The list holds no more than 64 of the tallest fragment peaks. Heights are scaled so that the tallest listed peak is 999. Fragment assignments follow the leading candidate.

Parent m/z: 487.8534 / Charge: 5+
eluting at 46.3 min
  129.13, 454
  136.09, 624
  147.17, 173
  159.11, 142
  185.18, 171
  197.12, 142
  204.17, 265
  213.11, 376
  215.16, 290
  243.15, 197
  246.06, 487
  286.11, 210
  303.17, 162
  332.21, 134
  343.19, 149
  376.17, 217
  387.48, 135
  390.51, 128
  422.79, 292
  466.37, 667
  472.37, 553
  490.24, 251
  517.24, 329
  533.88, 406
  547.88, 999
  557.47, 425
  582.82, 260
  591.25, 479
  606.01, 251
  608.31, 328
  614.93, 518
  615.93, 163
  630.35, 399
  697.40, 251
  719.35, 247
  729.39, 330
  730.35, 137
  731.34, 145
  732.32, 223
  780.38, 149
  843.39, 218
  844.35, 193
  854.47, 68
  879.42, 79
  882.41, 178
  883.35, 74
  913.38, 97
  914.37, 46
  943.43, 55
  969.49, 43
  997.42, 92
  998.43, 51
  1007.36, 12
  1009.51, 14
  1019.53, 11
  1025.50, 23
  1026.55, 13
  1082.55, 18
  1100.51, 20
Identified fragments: 129.13: a1 or y1-H2O, 136.09: imm(Y), 147.17: y1, 204.17: y2, 332.21: y3, 343.19: b3, 422.79: y7²⁺, 466.37: b8²⁺, 472.37: y8²⁺, 547.88: b9²⁺, 557.47: y10²⁺, 591.25: b5, 606.01: y11-H2O²⁺, 614.93: y11²⁺, 697.40: y6, 719.35: b6, 913.38: b8-H2O, 914.37: b8-H2O 13C, 943.43: y8
Peptide call: RDATFKPDYLDGLVM(+15.99)HVEKGK
Confidence: 0.99
Other contenders: none found
Chemical formula: C108H171N29O33S | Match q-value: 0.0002 | Observed mass: 2434.231 Da

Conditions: Cleavage enzyme: trypsin. Note that the data were acquired on Orbitrap Fusion with HCD fragmentation. Expect fragment mass errors of up to 0.5 m/z.